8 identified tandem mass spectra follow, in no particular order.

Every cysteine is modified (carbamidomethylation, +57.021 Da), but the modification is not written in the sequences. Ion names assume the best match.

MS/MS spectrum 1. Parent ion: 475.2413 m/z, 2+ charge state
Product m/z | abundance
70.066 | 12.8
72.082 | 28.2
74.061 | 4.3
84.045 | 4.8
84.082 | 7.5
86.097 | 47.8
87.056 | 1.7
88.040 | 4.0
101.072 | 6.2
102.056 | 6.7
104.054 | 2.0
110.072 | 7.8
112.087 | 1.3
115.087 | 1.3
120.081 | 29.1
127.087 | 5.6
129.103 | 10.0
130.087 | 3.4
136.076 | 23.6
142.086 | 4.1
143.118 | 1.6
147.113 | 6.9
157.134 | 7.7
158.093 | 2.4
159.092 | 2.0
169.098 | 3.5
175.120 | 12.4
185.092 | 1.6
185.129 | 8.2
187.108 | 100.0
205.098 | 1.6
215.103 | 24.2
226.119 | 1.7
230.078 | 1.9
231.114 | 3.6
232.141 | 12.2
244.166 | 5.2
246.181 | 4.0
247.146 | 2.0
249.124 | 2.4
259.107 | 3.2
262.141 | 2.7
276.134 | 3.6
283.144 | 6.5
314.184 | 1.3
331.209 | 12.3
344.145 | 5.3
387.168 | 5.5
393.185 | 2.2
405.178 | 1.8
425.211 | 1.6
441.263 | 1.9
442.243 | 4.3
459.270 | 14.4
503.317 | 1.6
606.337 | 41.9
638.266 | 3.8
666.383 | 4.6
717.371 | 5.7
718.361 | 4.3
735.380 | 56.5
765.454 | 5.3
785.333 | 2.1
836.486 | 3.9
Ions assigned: y1 = 175.120, y2 = 232.141, y3 = 331.209, y4 = 459.270, y5 = 606.337, y6 = 735.380, b2 = 215.103, b3 = 344.145, y1-NH3 = 158.093, y3-NH3 = 314.184, y4-H2O = 441.263, y4-NH3 = 442.243, y6-H2O = 717.371, a1 = 88.040, a2 = 187.108, internal-FQ = 276.134, internal-EFQ-H2O = 387.168, internal-EFQ = 405.178, imm. V = 72.082, imm. E-H2O = 84.045, imm. Q = 101.072, imm. E = 102.056, imm. R-NH3 = 112.087, imm. F = 120.081
Interpretation: DVEFQVGR 0.95
Monoisotopic mass: 948.4665 Da | Mass error: +1.6 ppm | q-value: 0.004

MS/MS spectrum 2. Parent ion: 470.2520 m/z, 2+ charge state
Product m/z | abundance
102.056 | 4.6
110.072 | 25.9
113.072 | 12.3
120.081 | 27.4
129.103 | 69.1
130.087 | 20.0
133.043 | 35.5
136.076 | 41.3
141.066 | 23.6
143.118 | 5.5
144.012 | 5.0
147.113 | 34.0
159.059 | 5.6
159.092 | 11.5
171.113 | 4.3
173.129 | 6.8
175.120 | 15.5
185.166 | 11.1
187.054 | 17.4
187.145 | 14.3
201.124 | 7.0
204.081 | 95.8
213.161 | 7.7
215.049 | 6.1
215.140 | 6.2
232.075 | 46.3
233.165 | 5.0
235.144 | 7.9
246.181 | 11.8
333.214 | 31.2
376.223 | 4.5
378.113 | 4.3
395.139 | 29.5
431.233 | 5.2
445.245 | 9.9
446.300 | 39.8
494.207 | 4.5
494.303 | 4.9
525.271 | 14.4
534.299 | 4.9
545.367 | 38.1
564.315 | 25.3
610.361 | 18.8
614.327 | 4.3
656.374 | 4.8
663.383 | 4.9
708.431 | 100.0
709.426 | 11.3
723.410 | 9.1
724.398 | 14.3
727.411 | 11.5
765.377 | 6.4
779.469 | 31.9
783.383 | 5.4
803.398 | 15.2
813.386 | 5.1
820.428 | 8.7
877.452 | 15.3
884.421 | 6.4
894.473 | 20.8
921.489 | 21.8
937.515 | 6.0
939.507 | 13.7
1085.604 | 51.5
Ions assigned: y1 = 147.113, y2 = 246.181, y3 = 333.214, y4 = 446.300, y5 = 545.367, y6 = 708.431, y7 = 779.469, b2 = 232.075, b3 = 395.139, b4 = 494.207, y1-H2O = 129.103, y1-NH3 = 130.087, y4-NH3²⁺ = 215.140, a1 = 133.043, a2 = 204.081, p = 939.507, internal-LS-CO = 173.129, internal-VL-CO = 185.166, internal-LS = 201.124, internal-VL = 213.161, internal-YVL = 376.223, imm. Y = 136.076, y6 isotope = 709.426
Interpretation: CAYVLSVK 0.98
Monoisotopic mass: 938.4895 Da | Mass error: -0.1 ppm | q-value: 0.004

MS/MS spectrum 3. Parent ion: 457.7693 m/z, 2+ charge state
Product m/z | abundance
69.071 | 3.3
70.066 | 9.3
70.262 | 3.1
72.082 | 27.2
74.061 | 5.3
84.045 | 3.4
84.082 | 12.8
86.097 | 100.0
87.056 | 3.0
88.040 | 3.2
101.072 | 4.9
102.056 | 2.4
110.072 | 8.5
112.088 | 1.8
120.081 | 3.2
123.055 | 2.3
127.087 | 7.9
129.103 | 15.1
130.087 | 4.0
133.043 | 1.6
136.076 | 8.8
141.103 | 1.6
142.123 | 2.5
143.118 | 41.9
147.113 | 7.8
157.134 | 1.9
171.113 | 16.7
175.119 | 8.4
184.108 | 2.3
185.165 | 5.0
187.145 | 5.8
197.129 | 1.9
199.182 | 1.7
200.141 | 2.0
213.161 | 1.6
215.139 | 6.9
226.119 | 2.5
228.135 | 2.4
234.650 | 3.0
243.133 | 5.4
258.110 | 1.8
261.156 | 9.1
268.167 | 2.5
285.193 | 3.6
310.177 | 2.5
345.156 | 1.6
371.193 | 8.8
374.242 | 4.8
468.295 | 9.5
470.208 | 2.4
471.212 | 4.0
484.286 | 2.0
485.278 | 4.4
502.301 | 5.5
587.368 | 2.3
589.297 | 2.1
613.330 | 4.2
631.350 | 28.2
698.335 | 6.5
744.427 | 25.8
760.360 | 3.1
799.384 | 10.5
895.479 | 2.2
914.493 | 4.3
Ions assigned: y1 = 147.113, y2 = 261.156, y3 = 374.242, y4 = 502.301, y5 = 631.350, y6 = 744.427, b2 = 171.113, y1-H2O = 129.103, y1-NH3 = 130.087, y4-H2O = 484.286, y4-NH3 = 485.278, y5-H2O = 613.330, a2 = 143.118, internal-VI-CO = 185.165, internal-IN-CO = 200.141, internal-VI = 213.161, internal-IE-CO = 215.139, internal-IN = 228.135, internal-IE = 243.133, internal-EQ = 258.110, internal-IEQ = 371.193, imm. V = 72.082, imm. E-H2O = 84.045, imm. K-NH3 = 84.082, imm. L/I = 86.097, imm. N = 87.056, imm. Q = 101.072, imm. E = 102.056
Interpretation: AVIEQINK 0.95
Monoisotopic mass: 913.5233 Da | Mass error: +0.8 ppm | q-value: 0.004

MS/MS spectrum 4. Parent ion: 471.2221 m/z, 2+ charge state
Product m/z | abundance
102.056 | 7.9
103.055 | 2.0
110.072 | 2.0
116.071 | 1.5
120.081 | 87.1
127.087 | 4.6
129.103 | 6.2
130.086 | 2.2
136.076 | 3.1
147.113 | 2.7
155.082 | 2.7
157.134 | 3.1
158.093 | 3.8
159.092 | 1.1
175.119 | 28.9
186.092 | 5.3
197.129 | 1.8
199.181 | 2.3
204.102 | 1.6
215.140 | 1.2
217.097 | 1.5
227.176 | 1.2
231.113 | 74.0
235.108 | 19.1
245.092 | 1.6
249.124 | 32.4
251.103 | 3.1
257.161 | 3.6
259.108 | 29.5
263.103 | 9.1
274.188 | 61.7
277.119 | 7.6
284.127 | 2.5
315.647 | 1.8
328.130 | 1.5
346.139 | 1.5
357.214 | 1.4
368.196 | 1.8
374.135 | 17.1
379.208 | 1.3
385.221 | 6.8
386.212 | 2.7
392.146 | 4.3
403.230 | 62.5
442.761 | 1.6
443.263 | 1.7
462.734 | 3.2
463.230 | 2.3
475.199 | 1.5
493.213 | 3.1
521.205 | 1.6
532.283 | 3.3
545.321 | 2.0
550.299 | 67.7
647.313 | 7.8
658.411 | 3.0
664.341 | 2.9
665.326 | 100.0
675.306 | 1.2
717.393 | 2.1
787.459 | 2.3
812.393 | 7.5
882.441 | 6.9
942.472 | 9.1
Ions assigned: y1 = 175.119, y2 = 274.188, y3 = 403.230, y4 = 550.299, y5 = 665.326, y6 = 812.393, b2 = 277.119, b3 = 392.146, y1-NH3 = 158.093, y2-NH3 = 257.161, y3-H2O = 385.221, y4-H2O = 532.283, y5-H2O = 647.313, b2-H2O = 259.108, b3-H2O = 374.135, b4-H2O = 521.205, a1 = 102.056, a2 = 249.124, internal-FD-CO = 235.108, internal-FD = 263.103, imm. F = 120.081
Interpretation: EFDFEVR 0.98
Monoisotopic mass: 940.4290 Da | Mass error: +0.6 ppm | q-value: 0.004

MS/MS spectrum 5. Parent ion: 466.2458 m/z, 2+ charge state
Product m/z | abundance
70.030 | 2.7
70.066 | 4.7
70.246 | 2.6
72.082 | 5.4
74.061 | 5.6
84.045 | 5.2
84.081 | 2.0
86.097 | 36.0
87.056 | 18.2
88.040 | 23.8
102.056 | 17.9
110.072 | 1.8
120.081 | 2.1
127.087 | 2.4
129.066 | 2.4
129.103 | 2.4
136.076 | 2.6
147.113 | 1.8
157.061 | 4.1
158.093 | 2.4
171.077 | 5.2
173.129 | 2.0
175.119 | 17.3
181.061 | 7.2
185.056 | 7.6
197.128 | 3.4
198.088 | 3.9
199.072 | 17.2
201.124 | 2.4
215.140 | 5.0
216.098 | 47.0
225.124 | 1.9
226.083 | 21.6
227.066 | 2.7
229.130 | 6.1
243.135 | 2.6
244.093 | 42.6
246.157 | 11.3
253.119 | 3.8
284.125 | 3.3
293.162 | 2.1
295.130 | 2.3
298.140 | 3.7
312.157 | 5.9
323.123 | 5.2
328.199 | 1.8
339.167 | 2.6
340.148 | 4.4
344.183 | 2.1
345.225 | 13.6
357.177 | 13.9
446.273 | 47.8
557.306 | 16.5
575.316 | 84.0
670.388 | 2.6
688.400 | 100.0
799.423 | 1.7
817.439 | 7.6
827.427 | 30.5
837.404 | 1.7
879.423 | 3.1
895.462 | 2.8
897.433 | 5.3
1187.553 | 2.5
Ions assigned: y1 = 175.119, y2 = 246.157, y3 = 345.225, y4 = 446.273, y5 = 575.316, y6 = 688.400, y7 = 817.439, b2 = 244.093, b3 = 357.177, y1-NH3 = 158.093, y2-NH3 = 229.130, y3-NH3 = 328.199, y5-H2O = 557.306, y6-H2O = 670.388, b2-H2O = 226.083, b2-NH3 = 227.066, b3-H2O = 339.167, b3-NH3 = 340.148, a1 = 87.056, a2 = 216.098, internal-TV-CO = 173.129, internal-TV = 201.124, internal-EL-CO = 215.140, internal-EL-H2O = 225.124, internal-EL = 243.135, internal-LET = 344.183, imm. V = 72.082, imm. T = 74.061, imm. E-H2O = 84.045, imm. L/I = 86.097, imm. E = 102.056
Interpretation: NELETVAR 0.99
Monoisotopic mass: 930.4771 Da | Mass error: -0.0 ppm | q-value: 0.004

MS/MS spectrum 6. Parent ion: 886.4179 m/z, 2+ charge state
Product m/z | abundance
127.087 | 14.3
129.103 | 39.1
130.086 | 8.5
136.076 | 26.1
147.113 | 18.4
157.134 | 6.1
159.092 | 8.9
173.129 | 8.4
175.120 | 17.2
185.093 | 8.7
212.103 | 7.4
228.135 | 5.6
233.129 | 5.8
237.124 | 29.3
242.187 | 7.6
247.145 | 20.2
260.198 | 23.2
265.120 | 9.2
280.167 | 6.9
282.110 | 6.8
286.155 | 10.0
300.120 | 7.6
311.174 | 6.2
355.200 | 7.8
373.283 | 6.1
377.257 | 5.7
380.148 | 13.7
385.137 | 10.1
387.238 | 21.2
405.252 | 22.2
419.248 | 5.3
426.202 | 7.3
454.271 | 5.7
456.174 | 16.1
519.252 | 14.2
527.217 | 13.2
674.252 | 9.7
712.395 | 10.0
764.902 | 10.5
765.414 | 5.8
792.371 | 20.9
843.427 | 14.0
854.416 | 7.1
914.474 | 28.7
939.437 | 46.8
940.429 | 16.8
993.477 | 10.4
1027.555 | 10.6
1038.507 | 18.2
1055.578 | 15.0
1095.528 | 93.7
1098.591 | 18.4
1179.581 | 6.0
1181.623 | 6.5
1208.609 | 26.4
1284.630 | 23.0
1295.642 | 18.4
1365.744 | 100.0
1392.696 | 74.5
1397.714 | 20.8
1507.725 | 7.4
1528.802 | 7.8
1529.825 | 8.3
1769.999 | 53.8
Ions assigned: y1 = 175.120, y3 = 419.248, y6 = 712.395, y7 = 843.427, y8 = 914.474, y9 = 1027.555, y10 = 1098.591, b4 = 385.137, b5 = 456.174, b6 = 527.217, b7 = 674.252, y11-CH4SO = 1181.623, p-CH4SO²⁺ = 854.416
Interpretation: [-17.0265]-QGTDAAM[+15.9949]ALAMGHVMLR 0.90
Monoisotopic mass: 1770.8215 Da | Mass error: -0.2 ppm | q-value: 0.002

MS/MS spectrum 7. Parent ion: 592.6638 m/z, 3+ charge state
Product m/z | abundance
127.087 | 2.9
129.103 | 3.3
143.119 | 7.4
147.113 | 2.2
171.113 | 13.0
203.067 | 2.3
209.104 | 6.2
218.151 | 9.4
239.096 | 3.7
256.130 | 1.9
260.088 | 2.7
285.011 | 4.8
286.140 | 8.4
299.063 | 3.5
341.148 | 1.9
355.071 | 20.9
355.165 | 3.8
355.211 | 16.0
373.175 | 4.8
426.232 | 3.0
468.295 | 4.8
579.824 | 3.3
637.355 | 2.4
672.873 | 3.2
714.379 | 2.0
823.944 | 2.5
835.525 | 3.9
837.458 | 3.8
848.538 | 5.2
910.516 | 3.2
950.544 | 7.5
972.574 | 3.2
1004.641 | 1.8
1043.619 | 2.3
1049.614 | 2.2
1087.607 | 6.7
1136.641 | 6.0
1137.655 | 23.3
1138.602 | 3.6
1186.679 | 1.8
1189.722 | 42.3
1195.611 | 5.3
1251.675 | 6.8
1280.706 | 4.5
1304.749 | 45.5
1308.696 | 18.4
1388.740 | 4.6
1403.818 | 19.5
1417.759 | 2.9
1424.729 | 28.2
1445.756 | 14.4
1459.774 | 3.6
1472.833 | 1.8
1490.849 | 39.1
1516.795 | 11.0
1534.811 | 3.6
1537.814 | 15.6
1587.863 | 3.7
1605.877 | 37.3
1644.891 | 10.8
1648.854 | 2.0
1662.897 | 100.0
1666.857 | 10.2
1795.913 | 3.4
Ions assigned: y1 = 147.113, y2 = 218.151, y3 = 355.211, y4 = 468.295, y8 = 848.538, y9 = 1004.641, y11 = 1189.722, y12 = 1304.749, y13 = 1403.818, y14 = 1490.849, y15 = 1605.877, y16 = 1662.897, b2 = 171.113, b3 = 286.140, b4 = 373.175, b13 = 1308.696, y1-H2O = 129.103, y14-H2O = 1472.833, y15-H2O = 1587.863, y16-H2O = 1644.891, b4-H2O = 355.165, a2 = 143.119, a13 = 1280.706, internal-DS = 203.067, internal-HA = 209.104, internal-GDS = 260.088
Interpretation: LGDSVDGQRPLAVIHAK 0.99
Monoisotopic mass: 1774.9690 Da | Mass error: +0.3 ppm | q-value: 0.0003

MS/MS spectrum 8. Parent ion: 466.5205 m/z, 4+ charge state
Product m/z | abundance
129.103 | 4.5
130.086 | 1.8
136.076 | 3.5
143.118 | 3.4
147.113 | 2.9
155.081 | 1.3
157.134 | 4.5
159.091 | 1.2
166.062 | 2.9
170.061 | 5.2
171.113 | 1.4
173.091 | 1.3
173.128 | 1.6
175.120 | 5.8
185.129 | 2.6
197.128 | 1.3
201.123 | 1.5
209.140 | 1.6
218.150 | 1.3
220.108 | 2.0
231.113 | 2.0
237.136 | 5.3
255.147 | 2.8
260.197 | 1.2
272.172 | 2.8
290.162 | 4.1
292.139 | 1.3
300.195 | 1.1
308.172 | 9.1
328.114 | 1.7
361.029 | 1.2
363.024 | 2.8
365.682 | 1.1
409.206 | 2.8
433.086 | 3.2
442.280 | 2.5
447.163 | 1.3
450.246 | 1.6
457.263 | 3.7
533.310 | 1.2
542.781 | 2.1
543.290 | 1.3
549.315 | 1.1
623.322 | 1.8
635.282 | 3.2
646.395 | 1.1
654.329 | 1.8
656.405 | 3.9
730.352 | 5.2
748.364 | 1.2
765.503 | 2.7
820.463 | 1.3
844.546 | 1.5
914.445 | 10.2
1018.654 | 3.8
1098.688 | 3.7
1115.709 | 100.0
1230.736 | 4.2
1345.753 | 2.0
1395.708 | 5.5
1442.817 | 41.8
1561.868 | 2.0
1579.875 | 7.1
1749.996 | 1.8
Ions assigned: y1 = 175.120, y2 = 272.172, y4 = 442.280, y7 = 765.503, y9 = 1018.654, y10 = 1115.709, y11 = 1230.736, y12 = 1345.753, y13 = 1442.817, y14 = 1579.875, y16 = 1749.996, b2 = 185.129, b7 = 748.364, y2-NH3 = 255.147, y10-NH3 = 1098.688, y14-H2O = 1561.868, b7-H2O = 730.352, b7-H2O²⁺ = 365.682, a2 = 157.134, internal-AV-CO = 143.118, internal-AV = 171.113, internal-VH-CO = 209.140, internal-VH = 237.136, internal-AVH = 308.172, internal-PDD = 328.114
Interpretation: LAVHPDDPPRPILGLPR 0.99
Monoisotopic mass: 1862.0527 Da | Mass error: +0.1 ppm | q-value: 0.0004

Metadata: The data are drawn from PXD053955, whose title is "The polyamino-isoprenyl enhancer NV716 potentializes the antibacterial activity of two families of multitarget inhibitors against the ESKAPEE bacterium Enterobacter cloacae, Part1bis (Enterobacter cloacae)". Species: Enterobacter cloacae. The proteins had been digested by trypsin. The mass spectrometer was Q Exactive Plus. Processing: isotope clusters collapsed and converted to charge 1; other peaks left as measured.